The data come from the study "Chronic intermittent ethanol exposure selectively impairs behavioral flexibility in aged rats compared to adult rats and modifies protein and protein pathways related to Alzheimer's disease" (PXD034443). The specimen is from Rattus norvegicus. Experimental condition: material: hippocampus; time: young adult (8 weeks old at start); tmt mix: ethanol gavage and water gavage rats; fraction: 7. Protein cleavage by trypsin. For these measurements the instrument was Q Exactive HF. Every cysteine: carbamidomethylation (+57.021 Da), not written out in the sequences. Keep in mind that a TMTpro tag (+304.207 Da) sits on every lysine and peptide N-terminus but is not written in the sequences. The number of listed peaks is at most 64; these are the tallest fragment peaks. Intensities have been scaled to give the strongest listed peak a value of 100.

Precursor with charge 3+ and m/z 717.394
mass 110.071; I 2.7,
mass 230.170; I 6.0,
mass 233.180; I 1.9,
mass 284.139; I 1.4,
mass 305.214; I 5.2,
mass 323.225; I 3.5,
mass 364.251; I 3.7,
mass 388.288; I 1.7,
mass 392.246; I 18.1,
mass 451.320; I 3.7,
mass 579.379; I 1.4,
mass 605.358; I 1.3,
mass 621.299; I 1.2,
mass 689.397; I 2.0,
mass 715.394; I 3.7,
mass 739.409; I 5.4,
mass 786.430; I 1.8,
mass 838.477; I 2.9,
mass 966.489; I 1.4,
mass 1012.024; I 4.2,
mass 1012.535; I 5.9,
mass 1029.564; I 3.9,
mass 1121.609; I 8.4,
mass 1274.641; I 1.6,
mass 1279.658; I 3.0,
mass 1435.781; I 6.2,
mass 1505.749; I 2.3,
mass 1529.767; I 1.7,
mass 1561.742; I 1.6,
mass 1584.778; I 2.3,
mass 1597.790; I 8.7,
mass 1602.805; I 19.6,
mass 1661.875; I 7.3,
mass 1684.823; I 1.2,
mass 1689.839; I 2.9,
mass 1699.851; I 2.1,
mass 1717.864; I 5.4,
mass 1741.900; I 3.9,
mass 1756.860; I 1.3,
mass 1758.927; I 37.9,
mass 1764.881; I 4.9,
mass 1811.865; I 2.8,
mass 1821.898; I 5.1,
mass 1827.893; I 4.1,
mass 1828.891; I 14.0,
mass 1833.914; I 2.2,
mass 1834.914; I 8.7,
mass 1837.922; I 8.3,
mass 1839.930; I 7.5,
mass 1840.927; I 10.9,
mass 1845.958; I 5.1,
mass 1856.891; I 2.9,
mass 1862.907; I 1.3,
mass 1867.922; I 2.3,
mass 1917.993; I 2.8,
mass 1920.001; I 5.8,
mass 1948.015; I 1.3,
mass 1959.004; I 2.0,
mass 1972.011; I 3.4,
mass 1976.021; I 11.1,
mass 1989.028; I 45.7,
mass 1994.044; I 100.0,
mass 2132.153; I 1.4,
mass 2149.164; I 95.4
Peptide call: SPPEASRPWVCQK - very high
Elemental formula: C83[13C]14H154N22[15N]4O26S; Bond coverage: 9 of 12; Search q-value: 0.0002; Species: Rattus norvegicus; Measured neutral mass: 2149.160 Da; Stretches of unproven order: P3-E4, S6-R7, P8-W9
Identified fragments: 305.214 -> intact tag; 364.251 -> a1; 392.246 -> b1; 451.320 -> y1; 579.379 -> y2; 715.394 -> b4; 739.409 -> y3; 786.430 -> b5; 838.477 -> y4; 1012.535 -> b7-NH3; 1029.564 -> b7; 1121.609 -> y6; 1435.781 -> y9; 1661.875 -> y11; 1699.851 -> b12; 1741.900 -> y12-NH3; 1758.927 -> y12